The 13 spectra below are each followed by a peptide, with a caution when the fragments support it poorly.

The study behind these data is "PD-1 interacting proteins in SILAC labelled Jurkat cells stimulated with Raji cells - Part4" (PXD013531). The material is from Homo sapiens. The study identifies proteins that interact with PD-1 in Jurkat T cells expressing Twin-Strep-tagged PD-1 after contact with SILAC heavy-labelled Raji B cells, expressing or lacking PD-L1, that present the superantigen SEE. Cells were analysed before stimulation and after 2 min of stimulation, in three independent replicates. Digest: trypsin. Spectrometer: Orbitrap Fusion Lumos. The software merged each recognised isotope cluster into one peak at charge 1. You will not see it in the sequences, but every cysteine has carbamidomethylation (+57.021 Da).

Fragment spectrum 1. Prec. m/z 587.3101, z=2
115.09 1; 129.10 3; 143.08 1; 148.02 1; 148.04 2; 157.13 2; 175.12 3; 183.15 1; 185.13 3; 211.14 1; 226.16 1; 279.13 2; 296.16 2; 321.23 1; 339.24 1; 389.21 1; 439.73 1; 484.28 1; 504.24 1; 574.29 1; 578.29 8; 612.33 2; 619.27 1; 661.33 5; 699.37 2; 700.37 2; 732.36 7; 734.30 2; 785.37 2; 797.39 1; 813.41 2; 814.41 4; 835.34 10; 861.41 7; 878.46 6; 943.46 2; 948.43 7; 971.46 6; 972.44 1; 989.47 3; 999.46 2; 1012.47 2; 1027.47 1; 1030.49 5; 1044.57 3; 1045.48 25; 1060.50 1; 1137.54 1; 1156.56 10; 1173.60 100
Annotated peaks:
| m/z | ion |
|---|---|
| 878.46 | y(8) |
| 1044.57 | y(9) |
| 185.13 | y(1) |
| 296.16 | b(2) |
| 279.13 | b(2)-NH3 |
| 439.73 | y(8)^2 |
ID: ER[Label:13C(6)15N(4)]PPEEVAAR[Label:13C(6)15N(4)]
Conf.: 0.30

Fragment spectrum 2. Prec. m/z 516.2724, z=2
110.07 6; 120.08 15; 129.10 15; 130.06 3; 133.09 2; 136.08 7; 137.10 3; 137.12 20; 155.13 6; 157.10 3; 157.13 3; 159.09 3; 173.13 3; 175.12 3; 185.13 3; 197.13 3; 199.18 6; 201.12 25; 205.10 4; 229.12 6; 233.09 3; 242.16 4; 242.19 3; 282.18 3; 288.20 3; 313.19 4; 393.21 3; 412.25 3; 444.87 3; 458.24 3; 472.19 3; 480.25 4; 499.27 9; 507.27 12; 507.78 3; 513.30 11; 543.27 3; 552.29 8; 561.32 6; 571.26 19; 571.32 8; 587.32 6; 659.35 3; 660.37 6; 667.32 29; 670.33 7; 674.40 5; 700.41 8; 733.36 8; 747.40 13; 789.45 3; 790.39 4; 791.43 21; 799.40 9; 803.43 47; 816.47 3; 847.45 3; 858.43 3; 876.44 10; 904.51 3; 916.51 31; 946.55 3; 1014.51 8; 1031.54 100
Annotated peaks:
| m/z | ion |
|---|---|
| 1031.54 | precursor |
| 803.43 | y(6) |
| 916.51 | y(7) |
| 667.32 | y(5) |
| 201.12 | a(2) |
| 137.12 | y(1)-H2O |
| 120.08 | Imm-F |
| 552.29 | y(4) |
| 136.08 | Imm-Y |
| 155.13 | y(1) |
| 229.12 | b(2) |
| 480.25 | b(4) |
| 242.16 | y(2) |
| 790.39 | b(6) |
ID: DLK[Label:13C(6)15N(2)]DYFSK[Label:13C(6)15N(2)]
Conf.: 0.99
Elemental formula: C35[13C]12H70N6[15N]4O15
Monoisotopic mass: 1030.5306 Da
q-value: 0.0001
Order taken from the database: Y5-F6

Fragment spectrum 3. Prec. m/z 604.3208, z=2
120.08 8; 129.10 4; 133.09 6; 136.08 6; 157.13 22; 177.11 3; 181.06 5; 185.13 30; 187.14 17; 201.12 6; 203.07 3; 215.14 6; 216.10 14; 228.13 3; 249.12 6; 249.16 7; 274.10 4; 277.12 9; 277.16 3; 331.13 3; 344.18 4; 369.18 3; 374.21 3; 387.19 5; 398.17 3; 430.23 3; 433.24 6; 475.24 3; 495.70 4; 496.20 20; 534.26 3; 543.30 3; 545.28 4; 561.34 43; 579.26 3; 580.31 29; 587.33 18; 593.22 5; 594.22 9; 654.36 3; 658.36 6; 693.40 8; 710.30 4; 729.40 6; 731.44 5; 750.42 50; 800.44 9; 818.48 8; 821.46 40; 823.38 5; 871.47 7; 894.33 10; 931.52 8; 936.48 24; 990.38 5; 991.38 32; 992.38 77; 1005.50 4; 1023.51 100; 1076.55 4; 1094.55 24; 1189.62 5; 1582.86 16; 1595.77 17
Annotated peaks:
| m/z | ion |
|---|---|
| 1023.51 | b(10) |
| 750.42 | y(6) |
| 821.46 | y(7) |
| 185.13 | b(2) |
| 580.31 | y(4) |
| 1094.55 | y(10) |
| 936.48 | y(8) |
| 157.13 | a(2) |
| 693.40 | y(5) |
| 120.08 | Imm-F |
| 249.12 | int. FT |
| 433.24 | y(3) |
| 387.19 | b(4) |
| 274.10 | int. ASD |
| 1005.50 | b(10)-H2O |
| 1076.55 | y(10)-H2O |
| 369.18 | b(4)-H2O |
| 331.13 | int. SDAG |
| 203.07 | int. SD |
ID: LASDAGIFFTR[Label:13C(6)15N(4)]
Conf.: 0.99
Elemental formula: C49[13C]6H84N10[15N]4O16
Monoisotopic mass: 1206.6272 Da
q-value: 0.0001
Order taken from the database: F9-T10

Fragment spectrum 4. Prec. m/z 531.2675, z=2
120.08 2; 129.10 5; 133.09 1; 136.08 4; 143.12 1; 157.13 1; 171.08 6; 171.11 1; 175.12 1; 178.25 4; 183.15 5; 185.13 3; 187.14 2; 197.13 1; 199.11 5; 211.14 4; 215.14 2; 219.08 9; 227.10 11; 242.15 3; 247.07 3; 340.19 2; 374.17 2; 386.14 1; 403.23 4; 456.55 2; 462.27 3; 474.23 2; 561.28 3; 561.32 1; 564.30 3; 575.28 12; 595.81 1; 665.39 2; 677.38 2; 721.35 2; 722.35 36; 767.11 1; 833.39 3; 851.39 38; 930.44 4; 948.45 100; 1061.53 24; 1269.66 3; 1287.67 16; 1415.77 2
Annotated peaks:
| m/z | ion |
|---|---|
| 948.45 | y(8) |
| 851.39 | y(7) |
| 722.35 | y(6) |
| 1061.53 | precursor |
| 575.28 | y(5) |
| 227.10 | int. PE |
| 183.15 | a(2) |
| 199.11 | int. PE-CO |
| 211.14 | b(2) |
| 403.23 | y(3) |
| 930.44 | y(8)-H2O |
| 833.39 | y(7)-H2O |
| 185.13 | y(1) |
| 120.08 | Imm-F |
| 374.17 | int. PEF |
| 340.19 | b(3) |
ID: LPEFGDFAR[Label:13C(6)15N(4)]
Conf.: 0.99
Elemental formula: C43[13C]6H70N8[15N]4O14
Monoisotopic mass: 1060.5217 Da
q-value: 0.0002
Order taken from the database: G5-D6, F7-A8

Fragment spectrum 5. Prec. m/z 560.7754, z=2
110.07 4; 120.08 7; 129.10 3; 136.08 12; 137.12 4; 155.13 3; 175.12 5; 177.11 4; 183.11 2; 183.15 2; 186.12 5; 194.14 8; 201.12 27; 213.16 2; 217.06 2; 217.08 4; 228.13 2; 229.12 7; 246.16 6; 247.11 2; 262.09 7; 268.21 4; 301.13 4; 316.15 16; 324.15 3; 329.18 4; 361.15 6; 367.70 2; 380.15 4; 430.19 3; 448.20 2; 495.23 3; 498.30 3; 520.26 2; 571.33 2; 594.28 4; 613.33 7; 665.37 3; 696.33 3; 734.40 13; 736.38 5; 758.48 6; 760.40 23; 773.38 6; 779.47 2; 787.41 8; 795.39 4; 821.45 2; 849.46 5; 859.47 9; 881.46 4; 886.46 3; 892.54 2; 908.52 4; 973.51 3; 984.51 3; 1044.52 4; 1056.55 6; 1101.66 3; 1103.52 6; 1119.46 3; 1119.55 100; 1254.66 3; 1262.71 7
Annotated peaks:
| m/z | ion |
|---|---|
| 760.40 | y(6) |
| 859.47 | y(7) |
| 613.33 | y(5) |
| 120.08 | Imm-F |
| 262.09 | b(2) |
| 361.15 | b(3) |
| 137.12 | y(1)-H2O |
| 268.21 | y(2) |
| 155.13 | y(1) |
| 498.30 | y(4) |
| 973.51 | y(8) |
ID: M[Oxidation]NVFDTELK[Label:13C(6)15N(2)]
Conf.: 0.99
Elemental formula: C42[13C]6H77N9[15N]2O17S
Monoisotopic mass: 1119.5362 Da
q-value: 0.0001
Order taken from the database: T6-E7

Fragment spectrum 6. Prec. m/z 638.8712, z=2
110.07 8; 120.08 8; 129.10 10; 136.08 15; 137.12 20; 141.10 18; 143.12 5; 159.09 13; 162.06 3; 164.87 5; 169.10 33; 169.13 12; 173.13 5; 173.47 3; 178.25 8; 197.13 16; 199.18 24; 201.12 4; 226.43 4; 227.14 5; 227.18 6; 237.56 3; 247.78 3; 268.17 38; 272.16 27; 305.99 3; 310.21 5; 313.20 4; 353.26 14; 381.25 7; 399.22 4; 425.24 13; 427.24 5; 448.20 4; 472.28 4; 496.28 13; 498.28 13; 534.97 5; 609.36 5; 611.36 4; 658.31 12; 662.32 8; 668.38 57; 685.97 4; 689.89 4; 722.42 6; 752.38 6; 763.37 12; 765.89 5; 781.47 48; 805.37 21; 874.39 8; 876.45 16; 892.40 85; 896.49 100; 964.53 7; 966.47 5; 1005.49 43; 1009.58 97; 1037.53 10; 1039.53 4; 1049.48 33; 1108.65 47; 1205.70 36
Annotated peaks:
| m/z | ion |
|---|---|
| 896.49 | y(9) |
| 1009.58 | y(10) |
| 668.38 | y(7) |
| 781.47 | y(8) |
| 1108.65 | y(11) |
| 268.17 | b(3) |
| 1205.70 | y(12) |
| 169.10 | b(2) |
| 137.12 | y(1)-H2O |
| 141.10 | a(2) |
| 197.13 | int. PV |
| 353.26 | a(4) |
| 425.24 | int. PVID |
| 498.28 | y(5) |
| 496.28 | b(5) |
| 169.13 | int. PV-CO |
| 381.25 | b(4) |
| 427.24 | y(4) |
| 609.36 | b(6) |
| 310.21 | int. PVI |
| 611.36 | y(6) |
| 313.20 | y(3) |
| 399.22 | int. IDIG |
ID: APVIDIGIANTGK[Label:13C(6)15N(2)]
Conf.: 0.99
Elemental formula: C50[13C]6H97N13[15N]2O18
Monoisotopic mass: 1275.7278 Da
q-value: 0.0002
Order taken from the database: T11-K13

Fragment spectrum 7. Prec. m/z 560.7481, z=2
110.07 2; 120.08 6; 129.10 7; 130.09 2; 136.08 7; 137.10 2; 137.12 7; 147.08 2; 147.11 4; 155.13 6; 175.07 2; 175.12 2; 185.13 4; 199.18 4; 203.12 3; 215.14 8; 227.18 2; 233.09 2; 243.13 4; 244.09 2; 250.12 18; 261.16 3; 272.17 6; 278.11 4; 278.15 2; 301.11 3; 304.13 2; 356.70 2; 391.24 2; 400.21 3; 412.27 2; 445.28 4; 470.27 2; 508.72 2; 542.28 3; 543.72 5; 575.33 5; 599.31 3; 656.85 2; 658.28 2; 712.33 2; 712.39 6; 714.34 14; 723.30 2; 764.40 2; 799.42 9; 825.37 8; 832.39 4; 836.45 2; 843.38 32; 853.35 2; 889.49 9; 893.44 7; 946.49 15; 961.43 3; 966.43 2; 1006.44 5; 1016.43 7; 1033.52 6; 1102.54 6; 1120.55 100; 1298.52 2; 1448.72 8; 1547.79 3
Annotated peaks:
| m/z | ion |
|---|---|
| 843.38 | y(7) |
| 250.12 | a(2) |
| 714.34 | y(6) |
| 825.37 | y(7)-H2O |
| 137.12 | y(1)-H2O |
| 136.08 | Imm-Y |
| 155.13 | y(1) |
| 1006.44 | y(8) |
| 278.11 | b(2) |
| 599.31 | y(5) |
| 470.27 | y(4) |
ID: NYEDEDSLK[Label:13C(6)15N(2)]
Conf.: 0.99
Elemental formula: C40[13C]6H69N9[15N]2O21
Monoisotopic mass: 1119.4811 Da
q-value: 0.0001
Order taken from the database: D6-L8

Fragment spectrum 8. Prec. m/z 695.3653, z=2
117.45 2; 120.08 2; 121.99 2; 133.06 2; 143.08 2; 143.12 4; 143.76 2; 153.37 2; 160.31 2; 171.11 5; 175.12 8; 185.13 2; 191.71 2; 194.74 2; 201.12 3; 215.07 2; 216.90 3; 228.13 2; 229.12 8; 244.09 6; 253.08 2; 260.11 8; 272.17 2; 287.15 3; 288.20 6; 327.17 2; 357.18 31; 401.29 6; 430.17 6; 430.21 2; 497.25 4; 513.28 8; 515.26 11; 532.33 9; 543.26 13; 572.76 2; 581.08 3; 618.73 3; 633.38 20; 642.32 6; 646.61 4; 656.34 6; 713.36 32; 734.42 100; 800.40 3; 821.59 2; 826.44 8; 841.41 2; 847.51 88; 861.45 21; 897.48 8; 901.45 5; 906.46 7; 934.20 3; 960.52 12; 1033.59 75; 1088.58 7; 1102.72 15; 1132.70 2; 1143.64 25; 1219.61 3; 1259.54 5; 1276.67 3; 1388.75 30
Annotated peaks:
| m/z | ion |
|---|---|
| 861.45 | y(6) |
| 960.52 | y(7) |
| 1088.58 | y(8) |
| 171.11 | b(2) |
| 143.12 | a(2) |
| 1219.61 | y(9) |
| 430.21 | b(4) |
| 185.13 | y(1) |
| 120.08 | Imm-F |
ID: AVMQVFTEWLR[Label:13C(6)15N(4)]
Conf.: 0.60

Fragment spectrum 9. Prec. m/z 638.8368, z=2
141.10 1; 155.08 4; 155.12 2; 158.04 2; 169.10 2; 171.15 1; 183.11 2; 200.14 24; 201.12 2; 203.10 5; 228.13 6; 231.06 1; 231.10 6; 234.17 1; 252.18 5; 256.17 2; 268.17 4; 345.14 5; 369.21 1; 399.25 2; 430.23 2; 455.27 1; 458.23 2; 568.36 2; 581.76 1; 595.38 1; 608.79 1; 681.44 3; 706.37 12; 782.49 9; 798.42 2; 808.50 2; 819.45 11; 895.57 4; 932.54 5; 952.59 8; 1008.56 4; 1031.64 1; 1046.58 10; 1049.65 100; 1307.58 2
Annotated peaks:
| m/z | ion |
|---|---|
| 706.37 | y(6) |
| 819.45 | y(7) |
| 1046.58 | y(9) |
| 231.10 | b(2) |
| 932.54 | y(8) |
| 252.18 | y(2) |
| 203.10 | a(2) |
| 345.14 | b(3) |
| 399.25 | y(3) |
| 430.23 | a(4) |
| 458.23 | b(4) |
| 234.17 | y(2)-H2O |
ID: TENLLGSYFPK[Label:13C(6)15N(2)]
Conf.: 0.99
Elemental formula: C53[13C]6H89N11[15N]2O18
Monoisotopic mass: 1275.6591 Da
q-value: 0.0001
Order taken from the database: T1-E2, G6-Y8, P10-K11

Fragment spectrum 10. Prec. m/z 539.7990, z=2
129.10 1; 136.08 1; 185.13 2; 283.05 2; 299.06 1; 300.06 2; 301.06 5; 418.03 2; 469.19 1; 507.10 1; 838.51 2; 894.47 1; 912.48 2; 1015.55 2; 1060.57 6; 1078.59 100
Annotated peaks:
| m/z | ion |
|---|---|
| 1078.59 | precursor |
| 185.13 | y(1) |
| 912.48 | y(7) |
| 894.47 | b(7) |
ID: R[Label:13C(6)15N(4)]LEEWLGR[Label:13C(6)15N(4)]
Conf.: 0.45

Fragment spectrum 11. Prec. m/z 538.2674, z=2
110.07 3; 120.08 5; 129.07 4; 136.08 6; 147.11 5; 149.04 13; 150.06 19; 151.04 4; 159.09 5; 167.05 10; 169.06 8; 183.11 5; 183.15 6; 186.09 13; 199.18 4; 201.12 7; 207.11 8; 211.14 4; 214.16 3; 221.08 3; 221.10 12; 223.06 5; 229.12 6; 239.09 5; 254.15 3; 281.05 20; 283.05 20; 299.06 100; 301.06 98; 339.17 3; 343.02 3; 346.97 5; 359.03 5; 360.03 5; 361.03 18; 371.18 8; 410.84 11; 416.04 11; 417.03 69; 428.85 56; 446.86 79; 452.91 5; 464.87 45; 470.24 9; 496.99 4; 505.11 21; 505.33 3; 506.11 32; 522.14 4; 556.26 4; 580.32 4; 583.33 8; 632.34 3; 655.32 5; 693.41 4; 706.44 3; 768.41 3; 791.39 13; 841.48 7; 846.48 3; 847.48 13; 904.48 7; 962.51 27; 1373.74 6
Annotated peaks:
| m/z | ion |
|---|---|
| 150.06 | y(1) |
| 186.09 | b(2) |
| 221.10 | y(2) |
| 169.06 | b(2)-NH3 |
| 655.32 | b(6) |
| 556.26 | b(5) |
| 768.41 | b(7) |
ID: GQPLCVLSAM
Conf.: 0.85
Elemental formula: C45H78N12O14S2
Monoisotopic mass: 1074.5202 Da
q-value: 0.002
Order taken from the database: G1-Q2, P3-C5

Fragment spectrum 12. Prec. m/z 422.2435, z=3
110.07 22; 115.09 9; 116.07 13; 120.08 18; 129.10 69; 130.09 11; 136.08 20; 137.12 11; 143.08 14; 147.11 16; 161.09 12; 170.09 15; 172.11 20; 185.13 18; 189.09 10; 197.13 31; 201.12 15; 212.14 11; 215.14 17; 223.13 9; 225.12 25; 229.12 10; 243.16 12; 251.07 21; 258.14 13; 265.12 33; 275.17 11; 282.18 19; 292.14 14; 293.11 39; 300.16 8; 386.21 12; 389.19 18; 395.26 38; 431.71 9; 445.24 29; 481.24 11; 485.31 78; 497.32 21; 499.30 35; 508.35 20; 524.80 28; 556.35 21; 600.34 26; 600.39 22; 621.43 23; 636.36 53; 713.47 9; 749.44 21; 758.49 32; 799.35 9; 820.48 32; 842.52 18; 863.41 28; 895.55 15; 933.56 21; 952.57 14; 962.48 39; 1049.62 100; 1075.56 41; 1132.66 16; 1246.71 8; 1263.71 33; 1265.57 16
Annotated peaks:
| m/z | ion |
|---|---|
| 1049.62 | y(9) |
| 395.26 | y(3) |
| 758.49 | y(6) |
| 621.43 | y(5) |
| 110.07 | Imm-H |
| 508.35 | y(4) |
| 185.13 | y(1) |
| 1132.66 | y(10)-H2O |
| 895.55 | y(7) |
| 292.14 | int. PGH |
| 952.57 | y(8) |
ID: GGTPGHHLLPLR[Label:13C(6)15N(4)]
Conf.: 0.99
Elemental formula: C50[13C]6H91N15[15N]4O14
Monoisotopic mass: 1263.7076 Da
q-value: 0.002
Order taken from the database: G1-T3, P10-L11

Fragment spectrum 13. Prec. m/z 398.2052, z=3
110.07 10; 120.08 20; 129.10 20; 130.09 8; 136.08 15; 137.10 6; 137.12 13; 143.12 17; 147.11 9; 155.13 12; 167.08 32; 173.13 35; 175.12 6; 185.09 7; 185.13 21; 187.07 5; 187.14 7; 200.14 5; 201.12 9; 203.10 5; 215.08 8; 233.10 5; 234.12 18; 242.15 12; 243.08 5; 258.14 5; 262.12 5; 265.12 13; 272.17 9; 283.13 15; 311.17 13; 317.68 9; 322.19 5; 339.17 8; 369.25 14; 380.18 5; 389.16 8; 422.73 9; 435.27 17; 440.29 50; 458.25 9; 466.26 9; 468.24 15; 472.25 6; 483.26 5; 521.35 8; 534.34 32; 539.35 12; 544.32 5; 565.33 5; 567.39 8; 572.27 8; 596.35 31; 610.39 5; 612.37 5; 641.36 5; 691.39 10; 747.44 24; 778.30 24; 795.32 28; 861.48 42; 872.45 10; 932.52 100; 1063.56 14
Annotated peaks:
| m/z | ion |
|---|---|
| 932.52 | y(8) |
| 861.48 | y(7) |
| 747.44 | y(6) |
| 185.13 | y(1) |
| 468.24 | y(4) |
| 1063.56 | y(9) |
| 242.15 | y(2) |
| 317.68 | y(5)^2 |
| 458.25 | y(8)-NH3^2 |
| 422.73 | y(7)-NH3^2 |
| 233.10 | a(2) |
| 243.08 | b(2)-H2O |
ID: EMANLR[Label:13C(6)15N(4)]PEGR[Label:13C(6)15N(4)]
Conf.: 0.99
Elemental formula: C35[13C]12H81N9[15N]8O16S
Monoisotopic mass: 1191.5933 Da
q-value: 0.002
Order taken from the database: P7-E8